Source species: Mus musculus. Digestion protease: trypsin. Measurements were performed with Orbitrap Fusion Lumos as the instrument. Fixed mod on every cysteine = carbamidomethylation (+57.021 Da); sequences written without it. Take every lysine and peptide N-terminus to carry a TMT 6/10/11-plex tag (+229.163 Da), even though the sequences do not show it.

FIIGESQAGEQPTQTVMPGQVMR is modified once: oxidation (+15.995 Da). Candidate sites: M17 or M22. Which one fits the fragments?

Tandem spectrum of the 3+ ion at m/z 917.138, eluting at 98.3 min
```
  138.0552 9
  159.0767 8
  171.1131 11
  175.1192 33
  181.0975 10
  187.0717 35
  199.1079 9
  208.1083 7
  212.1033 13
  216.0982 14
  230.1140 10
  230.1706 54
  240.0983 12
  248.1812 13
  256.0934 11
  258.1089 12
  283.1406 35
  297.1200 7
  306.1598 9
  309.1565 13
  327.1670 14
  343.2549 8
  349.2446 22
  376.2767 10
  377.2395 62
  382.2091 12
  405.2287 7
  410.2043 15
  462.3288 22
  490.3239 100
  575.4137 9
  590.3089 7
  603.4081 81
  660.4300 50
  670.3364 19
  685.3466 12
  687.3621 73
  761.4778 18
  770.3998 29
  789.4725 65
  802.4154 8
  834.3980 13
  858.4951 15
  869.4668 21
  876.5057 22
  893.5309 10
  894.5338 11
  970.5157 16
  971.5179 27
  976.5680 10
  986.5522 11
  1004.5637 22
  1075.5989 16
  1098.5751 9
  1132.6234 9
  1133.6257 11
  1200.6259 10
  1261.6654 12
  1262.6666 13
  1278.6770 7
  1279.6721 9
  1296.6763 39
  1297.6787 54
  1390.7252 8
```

Site assignment: M17 (FIIGESQAGEQPTQTVM(+15.99)PGQVMR). A modification at M17 accounts for y2 at 306.1598, y3 at 405.2287 and y6 at 687.3621, whereas one at M22 does not.

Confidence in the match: 99%
Peak assignments: 490.3239 -> b2, 603.4081 -> b3, 687.3621 -> y6, 789.4725 -> b5, 377.2395 -> b1, 1297.6787 -> y12-64 iso1, 230.1706 -> tag ion, 660.4300 -> b4, 1296.6763 -> y12-64, 187.0717 -> internal GE, 283.1406 -> internal PGQ, 175.1192 -> y1, 770.3998 -> y7-64, 349.2446 -> a1, 462.3288 -> a2, 876.5057 -> b6, 1004.5637 -> b7, 869.4668 -> y8-64, 670.3364 -> y6-17, 761.4778 -> a5, 970.5157 -> y9-64, 1075.5989 -> b8, 858.4951 -> b6-18, 216.0982 -> internal SQ, 327.1670 -> internal QPT, 212.1033 -> internal TQ-18, 309.1565 -> internal QPT-18, 1262.6666 -> b10 iso1, 834.3980 -> y7, 258.1089 -> internal EQ, 240.0983 -> internal EQ-18, 1261.6654 -> b10, 382.2091 -> internal PGQV, 171.1131 -> internal IG, 986.5522 -> b7-18, 1133.6257 -> b9 iso1, 976.5680 -> a7, 181.0975 -> internal PT-18, 230.1140 -> internal TQ, 1098.5751 -> y10-64, 199.1079 -> internal PT, 306.1598 -> y2, 1132.6234 -> b9, 575.4137 -> a3, 159.0767 -> internal GE-28, 405.2287 -> y3, 590.3089 -> y5